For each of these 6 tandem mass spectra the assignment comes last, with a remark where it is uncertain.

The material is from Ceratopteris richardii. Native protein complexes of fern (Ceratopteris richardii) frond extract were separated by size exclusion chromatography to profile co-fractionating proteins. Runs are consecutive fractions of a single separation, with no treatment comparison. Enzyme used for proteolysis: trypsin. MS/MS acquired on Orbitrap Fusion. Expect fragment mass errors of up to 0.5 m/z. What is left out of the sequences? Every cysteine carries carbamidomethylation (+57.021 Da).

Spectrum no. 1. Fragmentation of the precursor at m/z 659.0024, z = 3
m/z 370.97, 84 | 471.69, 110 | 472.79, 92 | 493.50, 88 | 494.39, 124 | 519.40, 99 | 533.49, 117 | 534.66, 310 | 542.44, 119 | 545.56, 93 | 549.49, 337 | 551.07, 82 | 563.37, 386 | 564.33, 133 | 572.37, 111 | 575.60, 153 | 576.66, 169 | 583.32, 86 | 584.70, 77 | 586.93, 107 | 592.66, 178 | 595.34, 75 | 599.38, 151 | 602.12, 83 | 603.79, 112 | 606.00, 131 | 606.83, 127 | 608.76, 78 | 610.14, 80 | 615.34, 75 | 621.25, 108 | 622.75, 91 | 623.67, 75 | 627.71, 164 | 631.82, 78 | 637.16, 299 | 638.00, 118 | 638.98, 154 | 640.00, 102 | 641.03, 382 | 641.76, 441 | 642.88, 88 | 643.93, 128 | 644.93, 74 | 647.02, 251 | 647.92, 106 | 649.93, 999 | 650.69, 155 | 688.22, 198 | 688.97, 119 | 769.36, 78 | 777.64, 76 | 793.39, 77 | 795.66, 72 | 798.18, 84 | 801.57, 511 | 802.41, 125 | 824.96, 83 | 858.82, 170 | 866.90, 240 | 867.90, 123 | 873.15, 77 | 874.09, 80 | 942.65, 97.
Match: LKELDPEM(+15.99)YAIIEHEK as its M+1 isotope
Confidence: uncertain
Precursor neutral mass: 1973.985 Da (M+1 peak)
Interpreted peaks: [(542.44, "y4"), (575.60, "y9 2+"), (866.90, "y14 2+"), (599.38, "b5"), (603.79, "b10 2+"), (793.39, "y13-H2O 2+")]

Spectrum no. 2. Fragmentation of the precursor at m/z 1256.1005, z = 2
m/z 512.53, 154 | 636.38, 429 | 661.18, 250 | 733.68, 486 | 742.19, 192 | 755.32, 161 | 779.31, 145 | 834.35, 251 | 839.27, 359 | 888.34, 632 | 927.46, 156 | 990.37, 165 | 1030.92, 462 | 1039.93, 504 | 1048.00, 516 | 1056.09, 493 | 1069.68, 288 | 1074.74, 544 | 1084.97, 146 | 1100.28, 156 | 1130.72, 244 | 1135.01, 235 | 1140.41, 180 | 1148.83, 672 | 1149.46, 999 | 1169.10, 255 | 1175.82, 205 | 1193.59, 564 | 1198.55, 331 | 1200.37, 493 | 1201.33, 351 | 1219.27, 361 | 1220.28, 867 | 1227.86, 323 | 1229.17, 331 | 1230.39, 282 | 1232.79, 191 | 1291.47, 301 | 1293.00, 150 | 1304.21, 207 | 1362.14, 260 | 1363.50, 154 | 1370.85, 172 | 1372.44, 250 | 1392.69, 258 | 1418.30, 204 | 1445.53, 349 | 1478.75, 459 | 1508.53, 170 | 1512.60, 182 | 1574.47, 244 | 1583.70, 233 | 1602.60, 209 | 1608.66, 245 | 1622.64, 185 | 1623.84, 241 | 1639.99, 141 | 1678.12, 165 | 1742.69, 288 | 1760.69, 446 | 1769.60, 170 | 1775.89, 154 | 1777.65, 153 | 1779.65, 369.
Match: DVPAETQFFLAETNLTPDATSDK as its M+1 isotope
Confidence: favoured
Precursor neutral mass: 2510.186 Da (M+1 peak)
Interpreted peaks: [(636.38, "y6"), (834.35, "y8"), (1291.47, "y12"), (1622.64, "y15"), (1100.28, "y20 2+"), (1198.55, "y22 2+"), (888.34, "b8"), (1777.65, "b16"), (1130.72, "b10-H2O"), (1148.83, "y21 2+ or b10")]

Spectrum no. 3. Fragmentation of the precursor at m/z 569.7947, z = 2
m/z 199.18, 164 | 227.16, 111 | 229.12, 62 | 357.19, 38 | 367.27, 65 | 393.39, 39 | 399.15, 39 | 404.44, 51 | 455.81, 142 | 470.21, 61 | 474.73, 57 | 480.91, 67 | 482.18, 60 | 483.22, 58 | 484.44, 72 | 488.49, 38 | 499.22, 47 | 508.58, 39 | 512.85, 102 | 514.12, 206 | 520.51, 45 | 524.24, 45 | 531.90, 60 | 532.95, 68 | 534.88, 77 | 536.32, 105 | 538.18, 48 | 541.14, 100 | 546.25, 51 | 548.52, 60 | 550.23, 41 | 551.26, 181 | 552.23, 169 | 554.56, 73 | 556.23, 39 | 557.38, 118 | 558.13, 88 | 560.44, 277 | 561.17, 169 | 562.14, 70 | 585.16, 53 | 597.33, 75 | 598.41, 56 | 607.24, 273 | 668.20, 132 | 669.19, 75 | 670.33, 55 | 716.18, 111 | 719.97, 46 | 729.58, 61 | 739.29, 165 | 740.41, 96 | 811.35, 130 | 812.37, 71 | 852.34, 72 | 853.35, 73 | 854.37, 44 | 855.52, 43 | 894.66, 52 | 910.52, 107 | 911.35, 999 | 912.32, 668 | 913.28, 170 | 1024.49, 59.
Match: LLGDAADSFTK as its M+1 isotope
Confidence: secure
Intensity explained: 47%
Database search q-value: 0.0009
Organism: Ceratopteris richardii
Precursor neutral mass: 1137.575 Da (M+1 peak)
Stretches of unproven order: G3-D4, S8-K11
Interpreted peaks: [(482.18, "y4"), (597.33, "y5"), (668.20, "y6"), (739.29, "y7"), (911.35, "y9"), (1024.49, "y10"), (512.85, "y10 2+"), (227.16, "b2"), (399.15, "b4"), (470.21, "b5"), (541.14, "b6"), (199.18, "a2"), (560.44, "precursor-H2O 2+"), (561.17, "precursor-NH3 2+"), (669.19, "y6 13C"), (740.41, "y7 13C"), (912.32, "y9 13C")]

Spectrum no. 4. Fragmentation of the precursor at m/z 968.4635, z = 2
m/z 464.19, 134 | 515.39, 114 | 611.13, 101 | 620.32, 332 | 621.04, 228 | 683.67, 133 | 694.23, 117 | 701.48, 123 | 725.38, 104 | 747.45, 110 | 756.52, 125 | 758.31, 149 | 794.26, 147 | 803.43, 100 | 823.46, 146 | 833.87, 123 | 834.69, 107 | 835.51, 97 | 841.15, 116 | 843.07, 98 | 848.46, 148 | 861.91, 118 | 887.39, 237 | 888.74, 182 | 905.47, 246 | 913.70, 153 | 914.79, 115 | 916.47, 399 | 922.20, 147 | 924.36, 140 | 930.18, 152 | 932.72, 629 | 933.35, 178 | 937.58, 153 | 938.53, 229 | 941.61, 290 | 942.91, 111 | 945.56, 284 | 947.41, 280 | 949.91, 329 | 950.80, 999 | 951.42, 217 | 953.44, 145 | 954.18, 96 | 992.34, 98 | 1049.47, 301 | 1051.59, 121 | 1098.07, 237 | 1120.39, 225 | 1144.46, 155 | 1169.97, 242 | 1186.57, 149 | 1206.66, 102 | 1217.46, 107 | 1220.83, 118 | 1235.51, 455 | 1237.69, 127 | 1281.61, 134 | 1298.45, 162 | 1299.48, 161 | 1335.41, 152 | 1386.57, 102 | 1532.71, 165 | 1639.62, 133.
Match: GSLEQSVN(+0.98)ASQTISEADAK
Confidence: favoured
Precursor neutral mass: 1934.912 Da
Interpreted peaks: [(620.32, "y6"), (1049.47, "y10"), (1120.39, "y11"), (1235.51, "y12"), (887.39, "b9"), (1532.71, "b15"), (1186.57, "b12-NH3"), (1386.57, "b14-NH3")]

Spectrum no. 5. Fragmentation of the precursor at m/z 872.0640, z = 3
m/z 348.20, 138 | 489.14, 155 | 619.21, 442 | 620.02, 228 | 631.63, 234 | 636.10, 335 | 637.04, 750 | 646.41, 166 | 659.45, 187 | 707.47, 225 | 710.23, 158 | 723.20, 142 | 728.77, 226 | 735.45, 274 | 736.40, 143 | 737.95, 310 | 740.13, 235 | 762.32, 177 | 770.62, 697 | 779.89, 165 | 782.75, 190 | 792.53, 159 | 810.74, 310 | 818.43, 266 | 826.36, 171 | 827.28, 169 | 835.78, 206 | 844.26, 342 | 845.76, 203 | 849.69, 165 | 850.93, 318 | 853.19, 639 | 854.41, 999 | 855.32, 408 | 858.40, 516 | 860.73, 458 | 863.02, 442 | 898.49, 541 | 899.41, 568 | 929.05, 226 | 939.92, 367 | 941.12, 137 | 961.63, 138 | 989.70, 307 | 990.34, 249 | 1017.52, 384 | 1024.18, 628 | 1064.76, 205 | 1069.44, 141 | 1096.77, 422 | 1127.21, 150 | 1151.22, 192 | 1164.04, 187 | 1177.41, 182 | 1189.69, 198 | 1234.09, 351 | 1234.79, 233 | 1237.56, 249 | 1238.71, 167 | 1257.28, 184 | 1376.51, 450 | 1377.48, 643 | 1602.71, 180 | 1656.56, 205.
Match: APM(+15.99)IDNPDFEDDPEIYVFDNLK as its M+1 isotope
Confidence: probable
Intensity explained: 23%
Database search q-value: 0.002
Organism: Ceratopteris richardii
Precursor neutral mass: 2613.170 Da (M+1 peak)
Stretches of unproven order: A1-F9, E10-D11, P13-E14, F18-N20
Interpreted peaks: [(735.45, "y6"), (898.49, "y7"), (1237.56, "y10"), (1017.52, "b9"), (631.63, "b11 2+"), (1376.51, "b12"), (1602.71, "b14"), (858.40, "b15 2+"), (939.92, "b16 2+"), (989.70, "b17 2+"), (1177.41, "b20 2+"), (1234.09, "b21 2+"), (736.40, "y6 13C"), (1238.71, "y10 13C")]

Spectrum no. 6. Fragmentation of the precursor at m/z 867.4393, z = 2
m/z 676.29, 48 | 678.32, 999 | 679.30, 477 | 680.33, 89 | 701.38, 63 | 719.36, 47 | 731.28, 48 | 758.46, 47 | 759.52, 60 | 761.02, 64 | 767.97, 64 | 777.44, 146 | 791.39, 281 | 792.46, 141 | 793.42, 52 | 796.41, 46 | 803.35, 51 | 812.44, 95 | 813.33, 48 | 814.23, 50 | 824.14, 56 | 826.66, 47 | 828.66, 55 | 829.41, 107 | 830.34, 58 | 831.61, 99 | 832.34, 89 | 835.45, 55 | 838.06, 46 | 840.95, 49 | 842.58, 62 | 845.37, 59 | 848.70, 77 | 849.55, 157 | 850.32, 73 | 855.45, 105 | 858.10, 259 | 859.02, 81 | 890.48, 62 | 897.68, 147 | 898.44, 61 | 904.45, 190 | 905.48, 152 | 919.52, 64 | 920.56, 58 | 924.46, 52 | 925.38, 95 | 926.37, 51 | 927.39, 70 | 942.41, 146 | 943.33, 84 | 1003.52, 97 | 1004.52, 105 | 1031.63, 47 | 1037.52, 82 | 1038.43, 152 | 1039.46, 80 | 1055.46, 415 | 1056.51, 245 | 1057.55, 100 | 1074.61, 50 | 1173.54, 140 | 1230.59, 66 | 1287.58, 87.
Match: QNAEESAVLIPGWYR as its M+1 isotope
Confidence: probable
Intensity explained: 55%
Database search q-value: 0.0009
Organism: Ceratopteris richardii
Precursor neutral mass: 1732.864 Da (M+1 peak)
Stretches of unproven order: Q1-S6, P11-R15
Interpreted peaks: [(678.32, "y5"), (791.39, "y6"), (904.45, "y7"), (1003.52, "y8"), (1074.61, "y9"), (829.41, "b8"), (942.41, "b9"), (1055.46, "b10"), (924.46, "b9-H2O"), (925.38, "b9-NH3"), (1037.52, "b10-H2O"), (1038.43, "b10-NH3"), (858.10, "precursor-H2O 2+"), (679.30, "y5 13C"), (792.46, "y6 13C"), (830.34, "b8 13C"), (926.37, "b9-NH3 13C"), (943.33, "b9 13C"), (1039.46, "b10-NH3 13C"), (1056.51, "b10 13C")]